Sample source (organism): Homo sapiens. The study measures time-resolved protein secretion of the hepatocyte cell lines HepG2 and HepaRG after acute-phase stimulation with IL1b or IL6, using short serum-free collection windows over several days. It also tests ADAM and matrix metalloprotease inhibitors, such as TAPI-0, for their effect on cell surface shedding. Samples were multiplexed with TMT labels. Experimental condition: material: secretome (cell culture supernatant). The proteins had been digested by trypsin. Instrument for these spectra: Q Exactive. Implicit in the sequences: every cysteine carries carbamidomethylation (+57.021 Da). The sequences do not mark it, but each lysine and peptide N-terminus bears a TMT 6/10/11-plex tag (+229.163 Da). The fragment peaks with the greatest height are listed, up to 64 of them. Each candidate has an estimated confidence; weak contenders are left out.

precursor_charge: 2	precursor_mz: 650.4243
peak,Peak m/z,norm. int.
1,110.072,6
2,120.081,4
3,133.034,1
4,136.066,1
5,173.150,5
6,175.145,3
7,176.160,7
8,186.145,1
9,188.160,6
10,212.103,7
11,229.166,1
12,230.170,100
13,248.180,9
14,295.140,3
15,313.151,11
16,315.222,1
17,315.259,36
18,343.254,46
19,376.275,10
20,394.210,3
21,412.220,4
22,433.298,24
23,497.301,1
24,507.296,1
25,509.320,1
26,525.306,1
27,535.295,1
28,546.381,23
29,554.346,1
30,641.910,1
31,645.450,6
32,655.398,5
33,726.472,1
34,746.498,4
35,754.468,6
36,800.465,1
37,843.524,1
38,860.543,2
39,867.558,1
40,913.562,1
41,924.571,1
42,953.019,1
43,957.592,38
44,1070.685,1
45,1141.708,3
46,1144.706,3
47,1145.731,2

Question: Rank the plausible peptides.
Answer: LPNTVLGK
Conf.: almost certain, 99%

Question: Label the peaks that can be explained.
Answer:
internal PN 212.103
tag ion 230.170
internal PNT-H2O 295.140
internal PNT 313.151
a1 315.259
b1 343.254
y1 376.275
internal PNTV 412.220
y2 433.298
internal PNTVL 525.306
y3 546.381
b3 554.346
precursor-NH3^2 641.910
y4 645.450
b4 655.398
a5 726.472
y5 746.498
b5 754.468
y6 860.543
b6 867.558
b7 924.571
y7 957.592